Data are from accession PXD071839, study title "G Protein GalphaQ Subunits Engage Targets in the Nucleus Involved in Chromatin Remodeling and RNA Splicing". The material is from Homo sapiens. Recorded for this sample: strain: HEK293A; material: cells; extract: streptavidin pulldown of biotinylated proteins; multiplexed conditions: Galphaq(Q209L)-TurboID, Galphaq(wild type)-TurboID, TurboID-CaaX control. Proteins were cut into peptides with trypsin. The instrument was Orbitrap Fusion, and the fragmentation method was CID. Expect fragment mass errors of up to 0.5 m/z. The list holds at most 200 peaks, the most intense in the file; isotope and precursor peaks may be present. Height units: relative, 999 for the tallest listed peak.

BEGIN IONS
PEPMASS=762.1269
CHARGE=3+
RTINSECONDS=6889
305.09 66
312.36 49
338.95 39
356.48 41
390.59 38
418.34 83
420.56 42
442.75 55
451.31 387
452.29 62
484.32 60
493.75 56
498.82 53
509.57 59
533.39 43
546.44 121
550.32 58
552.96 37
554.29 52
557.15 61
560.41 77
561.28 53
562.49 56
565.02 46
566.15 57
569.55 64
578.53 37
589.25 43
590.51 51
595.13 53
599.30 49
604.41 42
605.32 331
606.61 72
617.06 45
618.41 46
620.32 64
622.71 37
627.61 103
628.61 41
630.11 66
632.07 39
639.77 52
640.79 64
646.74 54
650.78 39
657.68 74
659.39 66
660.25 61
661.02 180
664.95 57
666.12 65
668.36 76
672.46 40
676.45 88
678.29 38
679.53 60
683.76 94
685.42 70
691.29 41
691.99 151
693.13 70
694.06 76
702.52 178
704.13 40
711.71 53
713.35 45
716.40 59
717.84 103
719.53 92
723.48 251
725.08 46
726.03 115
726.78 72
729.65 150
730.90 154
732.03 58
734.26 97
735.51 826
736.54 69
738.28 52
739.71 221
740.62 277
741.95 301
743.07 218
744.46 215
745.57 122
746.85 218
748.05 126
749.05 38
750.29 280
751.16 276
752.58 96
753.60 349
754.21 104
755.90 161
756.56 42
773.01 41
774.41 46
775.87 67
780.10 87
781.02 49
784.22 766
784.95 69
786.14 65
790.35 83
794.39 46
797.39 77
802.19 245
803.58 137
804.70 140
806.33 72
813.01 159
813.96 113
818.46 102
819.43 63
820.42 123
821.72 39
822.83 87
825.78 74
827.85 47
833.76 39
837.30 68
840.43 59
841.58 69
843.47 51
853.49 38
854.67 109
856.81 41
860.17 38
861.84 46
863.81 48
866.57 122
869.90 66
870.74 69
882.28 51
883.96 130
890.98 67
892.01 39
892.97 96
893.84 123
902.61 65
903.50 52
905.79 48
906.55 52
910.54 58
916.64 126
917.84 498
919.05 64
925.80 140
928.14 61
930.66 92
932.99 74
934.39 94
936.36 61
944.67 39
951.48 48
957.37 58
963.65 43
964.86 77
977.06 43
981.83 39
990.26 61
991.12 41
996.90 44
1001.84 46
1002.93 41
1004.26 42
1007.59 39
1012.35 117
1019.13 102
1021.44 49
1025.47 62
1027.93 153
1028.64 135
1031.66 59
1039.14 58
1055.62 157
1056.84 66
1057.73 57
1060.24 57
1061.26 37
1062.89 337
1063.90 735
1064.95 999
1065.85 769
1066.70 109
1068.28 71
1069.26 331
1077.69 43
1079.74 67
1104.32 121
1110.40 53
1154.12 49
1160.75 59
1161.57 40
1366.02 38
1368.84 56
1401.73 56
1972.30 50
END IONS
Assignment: [+304.2071]-LQQEVEEQLK[+304.2071]K[+304.2071]
Confidence: highly likely
Modifications: a TMTpro tag on the N-terminus, a TMTpro tag on K10 and a TMTpro tag on K11
Precursor error: -1.4 ppm
Backbone bonds with an ion: 8 of 10
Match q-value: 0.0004
Source protein: HAUS augmin-like complex subunit 4 (HAUS4, Q9H6D7)
Stretches of unproven order: Q3-E4, Q8-L9
Ion assignments: 451.31 -> y1, 627.61 -> y5 2+, 691.99 -> y6 2+, 741.95 -> y7 2+, 934.39 -> y10 2+, 418.34 -> b1, 546.44 -> b2, 803.58 -> b4, 902.61 -> b5, 1031.66 -> b6, 1160.75 -> b7, 1401.73 -> b9, 917.84 -> b10 2+, 866.57 -> y2-NH3, 452.29 -> y1 isotope, 1161.57 -> b7 isotope